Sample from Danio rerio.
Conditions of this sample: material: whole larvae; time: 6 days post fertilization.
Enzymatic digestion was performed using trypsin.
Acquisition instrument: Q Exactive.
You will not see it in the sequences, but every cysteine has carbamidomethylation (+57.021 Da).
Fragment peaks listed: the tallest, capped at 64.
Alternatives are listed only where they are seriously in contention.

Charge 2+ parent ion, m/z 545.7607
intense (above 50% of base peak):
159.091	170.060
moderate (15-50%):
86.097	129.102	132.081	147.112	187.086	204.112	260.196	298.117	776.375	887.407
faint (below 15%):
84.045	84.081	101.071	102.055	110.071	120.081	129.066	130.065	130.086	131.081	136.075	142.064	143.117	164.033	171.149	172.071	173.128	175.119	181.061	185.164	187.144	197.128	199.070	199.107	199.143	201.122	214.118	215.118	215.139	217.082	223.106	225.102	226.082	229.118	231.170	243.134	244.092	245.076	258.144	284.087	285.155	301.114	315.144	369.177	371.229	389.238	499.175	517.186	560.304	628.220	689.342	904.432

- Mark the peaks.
  84.05	imm(E-H2O)
84.08	imm(K-NH3)
86.10	imm(L/I)
101.07	imm(Q)
102.06	imm(E)
129.10	y1-H2O
130.09	y1-NH3
147.11	y1
159.09	imm(W)
172.07	internal-GN
199.07	internal-SE-H2O
215.14	internal-EL-CO
217.08	internal-SE
226.08	internal-NE-H2O
243.13	internal-EL
244.09	internal-NE
260.20	y2
298.12	b2-NH3
301.11	internal-EGN
315.14	b2
371.23	y3-H2O
389.24	y3
560.30	y5
689.34	y6
776.38	y7
887.41	y8-NH3
904.43	y8

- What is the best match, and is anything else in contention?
  WQSEGNELK 0.99

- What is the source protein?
  Titin isoform X1 (ttn.1, A0AC58GHJ4), residues 11823 to 11831.